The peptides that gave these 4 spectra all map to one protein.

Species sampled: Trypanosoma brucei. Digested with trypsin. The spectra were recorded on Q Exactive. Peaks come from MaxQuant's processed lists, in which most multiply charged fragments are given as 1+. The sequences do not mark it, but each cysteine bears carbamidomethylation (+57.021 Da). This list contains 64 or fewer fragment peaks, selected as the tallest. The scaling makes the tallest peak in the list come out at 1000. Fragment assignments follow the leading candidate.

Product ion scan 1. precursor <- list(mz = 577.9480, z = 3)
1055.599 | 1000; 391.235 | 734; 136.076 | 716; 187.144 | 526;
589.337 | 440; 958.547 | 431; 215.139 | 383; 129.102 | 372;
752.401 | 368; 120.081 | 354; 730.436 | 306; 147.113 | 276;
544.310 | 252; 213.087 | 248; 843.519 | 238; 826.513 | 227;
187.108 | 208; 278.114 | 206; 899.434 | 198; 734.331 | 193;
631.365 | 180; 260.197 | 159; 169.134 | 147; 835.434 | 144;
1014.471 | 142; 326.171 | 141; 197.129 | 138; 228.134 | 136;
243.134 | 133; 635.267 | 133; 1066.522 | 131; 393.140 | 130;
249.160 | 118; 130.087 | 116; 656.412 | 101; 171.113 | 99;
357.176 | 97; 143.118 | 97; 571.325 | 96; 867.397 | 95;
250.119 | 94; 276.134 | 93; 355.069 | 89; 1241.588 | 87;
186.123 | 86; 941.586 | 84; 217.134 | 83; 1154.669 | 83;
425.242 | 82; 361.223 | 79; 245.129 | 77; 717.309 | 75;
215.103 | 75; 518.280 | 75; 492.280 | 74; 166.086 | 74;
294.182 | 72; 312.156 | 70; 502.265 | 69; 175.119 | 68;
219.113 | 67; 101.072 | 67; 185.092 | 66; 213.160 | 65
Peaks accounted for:
147.113 y1+
294.182 y2+
391.235 y3+
492.280 y4+
589.337 y5+
752.401 y6+
899.434 y7+
243.134 b2+
357.176 b3+
635.267 b5+
734.331 b6+
129.102 y1-H2O+
130.087 y1-NH3+
571.325 y5-H2O+
835.434 y7-CH4SO+
717.309 b6-NH3+
215.139 a2+
393.140 NYD internal
120.081 immonium F
136.076 immonium Y
Peptide: LENYDVVM[+15.9949]YPTPFK
Conf.: 0.99

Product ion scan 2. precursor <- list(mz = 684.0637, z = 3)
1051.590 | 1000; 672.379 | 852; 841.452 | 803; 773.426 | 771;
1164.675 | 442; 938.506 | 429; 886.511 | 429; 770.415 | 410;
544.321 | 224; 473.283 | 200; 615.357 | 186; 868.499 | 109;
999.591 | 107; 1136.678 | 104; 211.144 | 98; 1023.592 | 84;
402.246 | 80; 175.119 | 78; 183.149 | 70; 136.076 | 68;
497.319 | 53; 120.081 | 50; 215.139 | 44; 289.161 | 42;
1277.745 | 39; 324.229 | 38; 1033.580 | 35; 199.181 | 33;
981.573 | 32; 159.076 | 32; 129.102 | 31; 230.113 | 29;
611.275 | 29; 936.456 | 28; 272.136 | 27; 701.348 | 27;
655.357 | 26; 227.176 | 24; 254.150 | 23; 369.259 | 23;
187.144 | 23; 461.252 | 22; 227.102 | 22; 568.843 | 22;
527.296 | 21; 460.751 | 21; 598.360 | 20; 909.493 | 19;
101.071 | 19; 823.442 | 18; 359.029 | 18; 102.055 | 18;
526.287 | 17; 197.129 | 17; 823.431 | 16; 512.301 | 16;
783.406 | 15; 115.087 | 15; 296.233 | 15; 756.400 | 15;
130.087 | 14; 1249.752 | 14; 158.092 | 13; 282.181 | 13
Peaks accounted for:
175.119 y1+
289.161 y2+
402.246 y3+
473.283 y4+
544.321 y5+
615.357 y6+
672.379 y7+
773.426 y8+
886.511 y9+
999.591 y10+
369.259 b3+
497.319 b4+
770.415 b7+
841.452 b8+
938.506 b9+
1051.590 b10+
1164.675 b11+
158.092 y1-NH3+
272.136 y2-NH3+
527.296 y5-NH3+
655.357 y7-NH3+
756.400 y8-NH3+
868.499 y9-H2O+
120.081 b2-NH3++
823.442 b8-H2O+
460.751 b9-H2O++
1033.580 b10-H2O+
1023.592 a10+
1136.678 a11+
159.076 TG internal
183.149 PL-CO internal
187.144 LT-CO internal
197.129 LT-H2O internal
199.181 LI-CO internal
211.144 PL internal
215.139 LT internal
227.176 LI internal
230.113 QT internal
282.181 APL internal
324.229 PLI internal
101.071 immonium Q
461.252 b9-H2O++ 13C
Peptide: RVIQTGDAPLILTGAAALNR
Conf.: 0.99

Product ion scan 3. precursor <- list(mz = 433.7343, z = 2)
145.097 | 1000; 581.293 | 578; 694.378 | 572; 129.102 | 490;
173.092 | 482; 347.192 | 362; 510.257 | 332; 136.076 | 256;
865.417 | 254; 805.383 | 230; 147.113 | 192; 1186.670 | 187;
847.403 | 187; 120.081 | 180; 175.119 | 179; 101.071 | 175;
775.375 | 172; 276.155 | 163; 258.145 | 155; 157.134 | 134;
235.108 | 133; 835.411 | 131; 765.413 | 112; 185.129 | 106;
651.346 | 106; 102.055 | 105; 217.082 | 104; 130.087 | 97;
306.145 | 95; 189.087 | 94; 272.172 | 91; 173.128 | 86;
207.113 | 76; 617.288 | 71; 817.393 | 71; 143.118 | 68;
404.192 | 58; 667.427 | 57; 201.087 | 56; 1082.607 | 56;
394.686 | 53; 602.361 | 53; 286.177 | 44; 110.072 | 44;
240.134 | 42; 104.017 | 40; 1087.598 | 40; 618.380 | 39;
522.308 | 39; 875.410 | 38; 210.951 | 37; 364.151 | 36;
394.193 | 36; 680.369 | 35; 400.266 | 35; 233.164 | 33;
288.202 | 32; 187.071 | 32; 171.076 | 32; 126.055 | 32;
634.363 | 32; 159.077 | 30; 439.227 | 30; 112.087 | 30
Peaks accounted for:
147.113 y1+
276.155 y2+
347.192 y3+
510.257 y4+
581.293 y5+
694.378 y6+
765.413 y7+
173.092 b2+
286.177 b3+
129.102 y1-H2O+
130.087 y1-NH3+
258.145 y2-H2O+
145.097 a2+
157.134 AI-CO internal
185.129 AI internal
201.087 AE internal
207.113 AY-CO internal
235.108 AY internal
306.145 AYA internal
364.151 YAE internal
102.055 immonium E
136.076 immonium Y
Peptide: TAIAYAEK
Conf.: 0.99

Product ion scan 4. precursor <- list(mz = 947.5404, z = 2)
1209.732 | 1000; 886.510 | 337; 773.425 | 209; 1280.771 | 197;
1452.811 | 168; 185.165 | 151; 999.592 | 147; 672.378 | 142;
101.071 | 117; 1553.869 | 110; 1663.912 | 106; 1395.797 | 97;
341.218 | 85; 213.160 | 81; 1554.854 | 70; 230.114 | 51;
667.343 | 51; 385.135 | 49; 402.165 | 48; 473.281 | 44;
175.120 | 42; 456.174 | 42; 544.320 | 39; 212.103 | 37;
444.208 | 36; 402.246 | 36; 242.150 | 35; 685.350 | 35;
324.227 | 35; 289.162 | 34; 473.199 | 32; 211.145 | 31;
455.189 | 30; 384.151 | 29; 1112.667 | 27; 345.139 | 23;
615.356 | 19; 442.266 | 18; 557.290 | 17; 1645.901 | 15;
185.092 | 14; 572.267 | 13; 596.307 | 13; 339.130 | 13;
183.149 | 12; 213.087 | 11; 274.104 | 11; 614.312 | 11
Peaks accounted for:
175.120 y1+
289.162 y2+
402.246 y3+
473.281 y4+
544.320 y5+
615.356 y6+
672.378 y7+
773.425 y8+
886.510 y9+
999.592 y10+
1112.667 y11+
1209.732 y12+
1280.771 y13+
1395.797 y14+
1452.811 y15+
1553.869 y16+
213.160 b2+
341.218 b3+
442.266 b4+
614.312 b6+
685.350 b7+
1663.912 y17-H2O+
596.307 b6-H2O+
667.343 b7-H2O+
185.165 a2+
183.149 PL-CO internal
211.145 PL internal
212.103 QT-H2O internal
230.114 QT internal
242.150 IQ internal
274.104 TGD internal
324.227 PLI internal
345.139 TGDA internal
402.165 QTGD internal
101.071 immonium Q
Peptide: VIQTGDAPLILTGAAALNR
Conf.: 0.99

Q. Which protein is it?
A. Acetyl-CoA carboxylase, putative (Tb08.10K10.720, Q57YR7).